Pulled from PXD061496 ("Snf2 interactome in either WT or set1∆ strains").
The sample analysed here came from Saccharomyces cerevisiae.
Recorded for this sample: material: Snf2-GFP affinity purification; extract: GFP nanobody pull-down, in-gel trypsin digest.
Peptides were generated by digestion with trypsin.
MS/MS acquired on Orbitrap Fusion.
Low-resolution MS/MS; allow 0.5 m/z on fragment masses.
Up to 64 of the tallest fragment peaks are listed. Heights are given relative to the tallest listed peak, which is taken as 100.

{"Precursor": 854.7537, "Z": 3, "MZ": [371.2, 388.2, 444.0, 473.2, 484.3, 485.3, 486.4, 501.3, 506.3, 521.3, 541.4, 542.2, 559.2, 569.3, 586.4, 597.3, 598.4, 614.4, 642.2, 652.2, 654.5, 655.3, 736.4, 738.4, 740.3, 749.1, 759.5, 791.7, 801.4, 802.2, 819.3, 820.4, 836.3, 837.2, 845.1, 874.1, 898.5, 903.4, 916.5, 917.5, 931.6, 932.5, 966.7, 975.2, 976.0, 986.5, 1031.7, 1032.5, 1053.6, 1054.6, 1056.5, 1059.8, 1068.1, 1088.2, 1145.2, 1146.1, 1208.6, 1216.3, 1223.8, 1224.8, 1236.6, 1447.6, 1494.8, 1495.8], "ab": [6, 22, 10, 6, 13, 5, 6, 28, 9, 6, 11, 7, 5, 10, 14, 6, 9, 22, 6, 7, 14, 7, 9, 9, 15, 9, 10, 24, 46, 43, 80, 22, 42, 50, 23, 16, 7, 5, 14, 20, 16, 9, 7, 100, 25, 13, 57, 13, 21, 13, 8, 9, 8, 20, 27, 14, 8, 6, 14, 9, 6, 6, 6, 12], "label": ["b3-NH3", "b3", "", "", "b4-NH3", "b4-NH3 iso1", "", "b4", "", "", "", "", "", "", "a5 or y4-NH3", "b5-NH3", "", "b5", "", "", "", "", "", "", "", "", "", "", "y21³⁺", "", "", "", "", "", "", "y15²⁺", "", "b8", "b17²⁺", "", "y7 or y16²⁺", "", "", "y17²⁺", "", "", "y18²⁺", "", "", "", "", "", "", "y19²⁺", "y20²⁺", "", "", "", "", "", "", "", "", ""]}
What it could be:
- C[Carbamidomethyl]LNLISDSNINNSSVAEKEE[Carbamidomethyl]IR (0.10)
- C[Carbamidomethyl]LNLISDSNINNSSVAEKE[Carbamidomethyl]EIR (0.10)
- C[Carbamidomethyl]LNLISD[Carbamidomethyl]SNINNSSVAEKEEIR (0.10)
- C[Carbamidomethyl]LNLISDSNINNSSVAE[Carbamidomethyl]KEEIR (0.05)
- another sequence or form (0.65)
Positional isomers that this scan does not fully resolve.
Neutral mass: 2561.239 Da